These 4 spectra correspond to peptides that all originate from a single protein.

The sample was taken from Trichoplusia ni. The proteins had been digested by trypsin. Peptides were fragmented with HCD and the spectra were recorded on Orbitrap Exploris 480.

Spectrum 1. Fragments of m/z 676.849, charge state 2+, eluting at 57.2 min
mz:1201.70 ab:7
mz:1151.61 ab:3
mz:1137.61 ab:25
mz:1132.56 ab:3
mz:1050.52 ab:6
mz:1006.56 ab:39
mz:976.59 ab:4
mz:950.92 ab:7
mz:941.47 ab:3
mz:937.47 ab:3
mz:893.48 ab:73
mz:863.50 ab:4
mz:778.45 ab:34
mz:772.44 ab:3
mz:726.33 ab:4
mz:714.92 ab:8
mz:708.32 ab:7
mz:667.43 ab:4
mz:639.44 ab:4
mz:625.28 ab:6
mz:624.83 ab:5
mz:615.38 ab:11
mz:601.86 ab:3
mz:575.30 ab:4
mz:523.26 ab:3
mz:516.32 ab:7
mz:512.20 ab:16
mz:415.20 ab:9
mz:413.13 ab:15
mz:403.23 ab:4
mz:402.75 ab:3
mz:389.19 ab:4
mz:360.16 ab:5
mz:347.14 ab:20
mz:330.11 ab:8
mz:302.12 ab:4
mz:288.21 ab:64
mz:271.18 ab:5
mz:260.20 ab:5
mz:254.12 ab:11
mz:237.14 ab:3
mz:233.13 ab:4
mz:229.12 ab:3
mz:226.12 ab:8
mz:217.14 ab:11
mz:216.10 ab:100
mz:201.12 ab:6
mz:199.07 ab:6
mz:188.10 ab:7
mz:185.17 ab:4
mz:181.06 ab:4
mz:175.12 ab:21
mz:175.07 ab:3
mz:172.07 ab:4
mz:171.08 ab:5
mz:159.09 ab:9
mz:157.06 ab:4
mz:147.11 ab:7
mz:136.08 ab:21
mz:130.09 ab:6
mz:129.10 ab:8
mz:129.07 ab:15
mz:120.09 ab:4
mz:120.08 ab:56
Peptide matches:
1. TNMIDYVIDIR (confidence 99%)
Assignments: 136.08 imm(Y), 175.12 y1, 188.10 a2, 199.07 b2-17, 201.12 ID-28 internal, 216.10 b2, 229.12 ID internal, 271.18 y2-17, 288.21 y2, 330.11 b3-17, 347.14 b3, 360.16 MID internal, 403.23 y3, 516.32 y4, 615.38 y5, 778.45 y6, 893.48 y7, 1006.56 y8, 1137.61 y9

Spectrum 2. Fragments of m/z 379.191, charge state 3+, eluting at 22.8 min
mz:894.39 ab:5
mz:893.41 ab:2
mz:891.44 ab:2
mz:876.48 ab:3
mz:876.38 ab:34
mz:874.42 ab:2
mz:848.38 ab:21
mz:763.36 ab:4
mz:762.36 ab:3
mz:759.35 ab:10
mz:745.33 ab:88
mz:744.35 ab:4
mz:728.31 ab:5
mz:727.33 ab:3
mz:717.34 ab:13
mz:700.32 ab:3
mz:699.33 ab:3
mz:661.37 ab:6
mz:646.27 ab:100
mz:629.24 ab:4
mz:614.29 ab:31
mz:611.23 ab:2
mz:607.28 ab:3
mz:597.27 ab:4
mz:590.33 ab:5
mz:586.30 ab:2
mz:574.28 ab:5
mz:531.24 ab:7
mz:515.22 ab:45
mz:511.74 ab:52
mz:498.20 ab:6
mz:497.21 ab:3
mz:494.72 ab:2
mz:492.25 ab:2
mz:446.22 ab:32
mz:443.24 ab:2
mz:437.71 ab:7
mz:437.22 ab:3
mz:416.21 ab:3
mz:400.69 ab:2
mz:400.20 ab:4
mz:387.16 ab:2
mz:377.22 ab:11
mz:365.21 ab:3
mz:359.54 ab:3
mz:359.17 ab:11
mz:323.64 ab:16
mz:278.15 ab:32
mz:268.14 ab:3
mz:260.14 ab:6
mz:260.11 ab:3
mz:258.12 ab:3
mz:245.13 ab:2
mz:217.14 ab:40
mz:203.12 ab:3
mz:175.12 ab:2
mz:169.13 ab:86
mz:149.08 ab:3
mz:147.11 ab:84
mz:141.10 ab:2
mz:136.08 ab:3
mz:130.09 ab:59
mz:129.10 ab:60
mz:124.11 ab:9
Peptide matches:
1. LMQRDDVMK (confidence 99%)
Assignments: 129.10 y1-18, 130.09 y1-17, 147.11 y1, 217.14 a2, 245.13 b2, 260.14 y2-18, 278.15 y2, 377.22 y3, 387.16 RDD internal, 400.20 QRD internal, 416.21 MQR internal, 437.22 y7-18^2, 437.71 y7-17^2, 446.22 y7^2, 492.25 y4, 511.74 y8^2, 515.22 QRDD internal, 531.24 MQRD internal, 607.28 y5, 759.35 b6, 874.42 y7-17, 891.44 y7

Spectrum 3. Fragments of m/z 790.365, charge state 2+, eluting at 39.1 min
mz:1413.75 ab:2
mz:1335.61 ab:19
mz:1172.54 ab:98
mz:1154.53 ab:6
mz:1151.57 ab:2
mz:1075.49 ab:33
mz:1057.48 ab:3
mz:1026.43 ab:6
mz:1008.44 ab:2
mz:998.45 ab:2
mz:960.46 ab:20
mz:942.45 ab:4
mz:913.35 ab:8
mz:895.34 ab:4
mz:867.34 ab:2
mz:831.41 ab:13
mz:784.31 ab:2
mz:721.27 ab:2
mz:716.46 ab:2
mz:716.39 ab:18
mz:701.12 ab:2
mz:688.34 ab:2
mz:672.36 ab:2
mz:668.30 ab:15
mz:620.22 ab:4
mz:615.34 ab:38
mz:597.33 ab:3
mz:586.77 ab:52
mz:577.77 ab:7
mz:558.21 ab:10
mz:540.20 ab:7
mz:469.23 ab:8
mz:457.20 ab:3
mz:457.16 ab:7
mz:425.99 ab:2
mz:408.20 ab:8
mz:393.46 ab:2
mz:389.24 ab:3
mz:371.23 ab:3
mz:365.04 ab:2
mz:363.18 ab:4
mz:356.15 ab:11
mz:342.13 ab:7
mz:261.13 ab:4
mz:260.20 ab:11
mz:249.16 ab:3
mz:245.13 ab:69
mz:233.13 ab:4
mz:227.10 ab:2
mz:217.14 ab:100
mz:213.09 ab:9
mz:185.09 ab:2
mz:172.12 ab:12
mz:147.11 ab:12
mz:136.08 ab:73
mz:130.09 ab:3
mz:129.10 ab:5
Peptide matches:
1. MLYPDEDTPEEIK (confidence 99%)
Assignments: 129.10 y1-18, 130.09 y1-17, 136.08 imm(Y), 147.11 y1, 185.09 PD-28 internal, 213.09 PD internal, 217.14 a2, 227.10 PE internal, 233.13 YP-28 internal, 245.13 b2, 260.20 y2, 261.13 YP internal, 342.13 PDE internal, 356.15 PEE internal, 371.23 y3-18, 389.24 y3, 408.20 b3, 457.16 PDED internal, 457.20 TPEE internal, 469.23 PEEI internal, 558.21 PDEDT internal, 577.77 y10-18^2, 586.77 y10^2, 597.33 y5-18, 615.34 y5, 668.30 y11^2, 716.39 y6, 831.41 y7, 942.45 y8-18, 960.46 y8, 1057.48 y9-18, 1075.49 y9, 1154.53 y10-18, 1172.54 y10, 1335.61 y11

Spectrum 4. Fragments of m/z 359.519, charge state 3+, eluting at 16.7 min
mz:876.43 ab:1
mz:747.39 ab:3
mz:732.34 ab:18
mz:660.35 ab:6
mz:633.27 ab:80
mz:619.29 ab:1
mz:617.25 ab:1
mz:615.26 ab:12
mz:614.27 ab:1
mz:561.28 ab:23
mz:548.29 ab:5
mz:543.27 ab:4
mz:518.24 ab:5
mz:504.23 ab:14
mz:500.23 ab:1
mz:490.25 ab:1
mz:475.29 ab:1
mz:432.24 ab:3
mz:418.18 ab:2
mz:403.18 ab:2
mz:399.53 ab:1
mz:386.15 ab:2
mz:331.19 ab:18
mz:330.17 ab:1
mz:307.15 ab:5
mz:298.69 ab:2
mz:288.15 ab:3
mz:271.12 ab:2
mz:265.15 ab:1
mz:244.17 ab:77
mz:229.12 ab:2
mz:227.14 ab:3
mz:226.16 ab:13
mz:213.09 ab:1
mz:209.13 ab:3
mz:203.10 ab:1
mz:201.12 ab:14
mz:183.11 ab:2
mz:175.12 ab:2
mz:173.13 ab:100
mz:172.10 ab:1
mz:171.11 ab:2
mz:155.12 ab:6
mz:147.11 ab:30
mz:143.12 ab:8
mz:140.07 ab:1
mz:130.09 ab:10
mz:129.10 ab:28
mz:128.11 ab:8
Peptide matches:
1. TVETMRDPK (confidence 90%)
Assignments: 129.10 y1-18, 130.09 y1-17, 147.11 y1, 173.13 a2, 183.11 b2-18, 201.12 b2, 213.09 DP internal, 226.16 y2-18, 227.14 y2-17, 229.12 VE internal, 244.17 y2, 288.15 MR internal, 330.17 b3, 403.18 MRD internal, 500.23 MRDP internal, 504.23 TMRD internal, 518.24 ETMR internal, 747.39 y6, 876.43 y7

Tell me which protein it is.
Eukaryotic translation initiation factor 3 subunit E (LOC113502235, A0A7E5WFR3).

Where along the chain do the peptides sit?
TNMIDYVIDIR (50-60), MLYPDEDTPEEIK (62-74), LMQRDDVMK (97-105), TVETMRDPK (106-114).

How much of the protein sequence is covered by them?
Sequence coverage: 42/445 residues, 9%.